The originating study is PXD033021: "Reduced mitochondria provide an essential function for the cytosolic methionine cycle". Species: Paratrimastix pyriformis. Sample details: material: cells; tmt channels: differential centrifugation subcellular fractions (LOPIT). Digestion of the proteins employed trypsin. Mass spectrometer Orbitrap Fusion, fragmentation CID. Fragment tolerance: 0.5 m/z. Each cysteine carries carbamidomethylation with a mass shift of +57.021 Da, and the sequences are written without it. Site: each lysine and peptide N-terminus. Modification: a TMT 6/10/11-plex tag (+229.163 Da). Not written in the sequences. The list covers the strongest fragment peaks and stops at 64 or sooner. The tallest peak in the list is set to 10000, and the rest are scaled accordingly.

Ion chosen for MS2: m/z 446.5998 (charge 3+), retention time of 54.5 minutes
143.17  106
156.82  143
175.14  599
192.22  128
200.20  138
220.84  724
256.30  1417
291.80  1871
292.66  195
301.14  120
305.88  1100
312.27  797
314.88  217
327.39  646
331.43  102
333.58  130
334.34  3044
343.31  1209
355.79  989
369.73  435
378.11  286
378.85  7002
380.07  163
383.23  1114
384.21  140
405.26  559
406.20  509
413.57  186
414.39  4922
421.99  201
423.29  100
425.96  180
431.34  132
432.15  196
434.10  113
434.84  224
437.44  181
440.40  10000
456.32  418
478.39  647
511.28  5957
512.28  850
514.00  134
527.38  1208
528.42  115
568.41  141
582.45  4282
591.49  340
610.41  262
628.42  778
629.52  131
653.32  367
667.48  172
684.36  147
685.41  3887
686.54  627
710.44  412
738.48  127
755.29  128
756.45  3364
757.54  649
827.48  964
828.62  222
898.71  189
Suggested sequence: LLATGAAAGAHR
Match probability: 99%
Also possible: nothing close
Elemental formula: C55[13C]4H101N18[15N]O16
Precursor mass error: -0.2 ppm
Explained intensity: 86%
Cleavages seen: 11 of 11
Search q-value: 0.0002
Measured neutral mass: 1336.778 Da
Identified fragments:
143.17  106 n/a
156.82  143 n/a
175.14  599 y1
192.22  128 n/a
200.20  138 n/a
220.84  724 y4(2+)
256.30  1417 y5(2+)
291.80  1871 y6(2+)
292.66  195 n/a
301.14  120 n/a
305.88  1100 n/a
312.27  797 y2
314.88  217 n/a
327.39  646 y7(2+)
331.43  102 n/a
333.58  130 n/a
334.34  3044 n/a
343.31  1209 b1
355.79  989 y8(2+)
369.73  435 b6-18(2+)
378.11  286 n/a
378.85  7002 b6(2+)
380.07  163 n/a
383.23  1114 y3
384.21  140 y3 isotope
405.26  559 b7-18(2+)
406.20  509 n/a
413.57  186 n/a
414.39  4922 b7(2+)
421.99  201 n/a
423.29  100 n/a
425.96  180 n/a
431.34  132 n/a
432.15  196 n/a
434.10  113 n/a
434.84  224 n/a
437.44  181 n/a
440.40  10000 y4
456.32  418 b2
478.39  647 b9(2+)
511.28  5957 y5
512.28  850 y5 isotope
514.00  134 n/a
527.38  1208 b3
528.42  115 b3 isotope
568.41  141 n/a
582.45  4282 b11(2+) or y6
591.49  340 n/a
610.41  262 b4-18
628.42  778 b4
629.52  131 b4 isotope
653.32  367 y7
667.48  172 n/a
684.36  147 n/a
685.41  3887 b5
686.54  627 b5 isotope
710.44  412 y8
738.48  127 n/a
755.29  128 n/a
756.45  3364 b6
757.54  649 b6 isotope
827.48  964 b7
828.62  222 b7 isotope
898.71  189 n/a